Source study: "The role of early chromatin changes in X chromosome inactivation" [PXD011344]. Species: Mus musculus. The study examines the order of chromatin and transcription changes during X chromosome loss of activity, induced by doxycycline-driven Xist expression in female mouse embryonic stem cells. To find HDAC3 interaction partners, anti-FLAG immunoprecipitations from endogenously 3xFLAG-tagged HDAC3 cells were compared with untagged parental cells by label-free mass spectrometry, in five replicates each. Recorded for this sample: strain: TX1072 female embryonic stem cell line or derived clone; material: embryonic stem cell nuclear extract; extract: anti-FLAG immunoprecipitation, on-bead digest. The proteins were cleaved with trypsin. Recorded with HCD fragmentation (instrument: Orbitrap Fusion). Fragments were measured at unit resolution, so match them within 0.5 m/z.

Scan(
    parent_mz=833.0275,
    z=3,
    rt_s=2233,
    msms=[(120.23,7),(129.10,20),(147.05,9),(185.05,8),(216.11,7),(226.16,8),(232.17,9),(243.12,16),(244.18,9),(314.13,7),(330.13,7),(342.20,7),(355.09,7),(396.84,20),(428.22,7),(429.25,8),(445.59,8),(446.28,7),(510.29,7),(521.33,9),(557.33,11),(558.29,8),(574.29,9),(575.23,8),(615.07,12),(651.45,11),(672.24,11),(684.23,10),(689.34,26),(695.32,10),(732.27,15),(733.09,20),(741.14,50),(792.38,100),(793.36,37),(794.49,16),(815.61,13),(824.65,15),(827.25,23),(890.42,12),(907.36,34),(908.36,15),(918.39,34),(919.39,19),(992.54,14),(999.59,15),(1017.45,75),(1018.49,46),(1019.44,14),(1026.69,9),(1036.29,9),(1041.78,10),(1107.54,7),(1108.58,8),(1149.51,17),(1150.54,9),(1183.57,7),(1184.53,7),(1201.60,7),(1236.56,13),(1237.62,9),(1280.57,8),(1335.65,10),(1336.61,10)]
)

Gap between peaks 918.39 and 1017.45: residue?
The spacing of 99.06 matches valine (V), whose residue mass is 99.07.

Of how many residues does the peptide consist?
23 residues.

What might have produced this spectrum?
SQVSHTDYVPSFNQDPSSCGEGR
ID confidence: confident

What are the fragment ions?
120.23 = imm(F); 216.11 = b(2); 232.17 = y(2); 396.84 = y(8)^2; 521.33 = y(5) or b(5)-H2O; 695.32 = y(7); 741.14 = y(14)^2; 792.38 = y(8); 793.36 = y(8) iso1; 827.25 = precursor-H2O^3; 890.42 = a(8) or y(9)-NH3; 907.36 = y(9); 908.36 = y(9) iso1; 918.39 = b(8); 919.39 = b(8) iso1; 1017.45 = b(9); 1018.49 = b(9) iso1; 1149.51 = y(11); 1150.54 = y(11) iso1; 1183.57 = b(11)-H2O; 1201.60 = b(11)